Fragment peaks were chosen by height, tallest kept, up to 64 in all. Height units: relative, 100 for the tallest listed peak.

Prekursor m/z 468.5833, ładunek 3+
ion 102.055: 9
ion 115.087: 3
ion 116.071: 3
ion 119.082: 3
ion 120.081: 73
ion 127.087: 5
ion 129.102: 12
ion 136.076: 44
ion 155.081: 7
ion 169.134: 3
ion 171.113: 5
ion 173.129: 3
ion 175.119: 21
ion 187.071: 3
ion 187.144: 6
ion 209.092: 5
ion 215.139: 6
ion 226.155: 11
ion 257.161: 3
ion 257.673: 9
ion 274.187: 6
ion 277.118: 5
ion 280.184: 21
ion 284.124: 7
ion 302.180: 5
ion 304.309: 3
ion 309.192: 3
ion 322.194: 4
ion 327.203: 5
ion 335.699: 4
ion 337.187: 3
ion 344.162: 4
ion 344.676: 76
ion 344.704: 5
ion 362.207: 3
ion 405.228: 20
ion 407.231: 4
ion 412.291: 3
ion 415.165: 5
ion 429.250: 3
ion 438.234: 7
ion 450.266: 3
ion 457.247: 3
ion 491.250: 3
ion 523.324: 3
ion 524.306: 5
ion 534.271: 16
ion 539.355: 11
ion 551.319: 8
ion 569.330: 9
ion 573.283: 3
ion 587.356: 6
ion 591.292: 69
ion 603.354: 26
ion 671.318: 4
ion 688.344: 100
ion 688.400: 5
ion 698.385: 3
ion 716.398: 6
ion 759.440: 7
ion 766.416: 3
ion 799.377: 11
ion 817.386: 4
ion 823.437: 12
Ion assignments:
mz,ion
175.12,y1+ +R
274.19,y2+ +V
405.23,y3+ +M
534.27,y4+ +E
591.29,y5+ +G
688.34,y6+ +P
344.68,y6++
817.39,y7+ +E
226.16,b2+ +PK
327.20,b3+ +T
587.36,b5+ +LF
716.40,b6+ +E
407.23,b7++ +P
257.16,y2-NH3+
573.28,y5-H2O+
671.32,y6-NH3+
799.38,y7-H2O+
309.19,b3-H2O+
698.39,b6-H2O+
491.25,b9-H2O++
688.40,a6+
127.09,int. PG-CO
155.08,int. PG
187.07,int. GE
187.14,int. TL-CO
215.14,int. TL
277.12,int. FE
284.12,int. EPG
362.21,int. TLF
415.17,int. PGEM
102.06,immonium E
120.08,immonium F
Candidate: PKTLFEPGEMVR
Confidence: almost certain
PTMs: none
Calculated mass: 1402.7279 Da
Precursor error: +0.1 ppm
Share of listed intensity explained: 68%
Bonds covered: 9 of 11
Precursor neutral mass: 1402.728 Da

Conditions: Protein cleavage by trypsin. Fragmentation by HCD; spectra measured on Q Exactive HF.